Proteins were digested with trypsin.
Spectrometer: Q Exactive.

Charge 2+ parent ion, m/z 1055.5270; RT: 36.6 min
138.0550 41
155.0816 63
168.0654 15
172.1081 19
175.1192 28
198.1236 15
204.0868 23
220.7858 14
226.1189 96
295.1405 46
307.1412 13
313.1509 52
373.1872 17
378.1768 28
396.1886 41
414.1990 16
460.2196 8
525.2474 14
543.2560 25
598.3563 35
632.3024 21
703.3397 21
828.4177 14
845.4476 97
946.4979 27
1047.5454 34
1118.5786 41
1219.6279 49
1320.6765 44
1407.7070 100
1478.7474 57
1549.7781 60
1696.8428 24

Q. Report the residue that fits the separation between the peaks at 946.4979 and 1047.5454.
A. Observed 101.0475, residue mass 101.0477, matched to threonine (T).

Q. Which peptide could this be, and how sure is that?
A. PGASTFAASTTATTPSGSLTGAR (confidence 99%)

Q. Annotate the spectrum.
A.
| m/z | ion |
|---|---|
| 1407.71 | y15+ |
| 845.45 | y9+ |
| 226.12 | b3+ |
| 155.08 | b2+ |
| 1549.78 | y17+ |
| 1478.75 | y16+ |
| 313.15 | b4+ |
| 1219.63 | y13+ |
| 295.14 | b4-H2O+ |
| 1320.68 | y14+ |
| 1118.58 | y12+ |
| 396.19 | b5-H2O+ |
| 1047.55 | y11+ |
| 175.12 | y1+ |
| 946.50 | y10+ |
| 543.26 | b6-H2O+ |
| 1696.84 | y18+ |
| 632.30 | b7+ |
| 703.34 | b8+ |
| 414.20 | b5+ |
| 198.12 | a3+ |
| 828.42 | y9-NH3+ |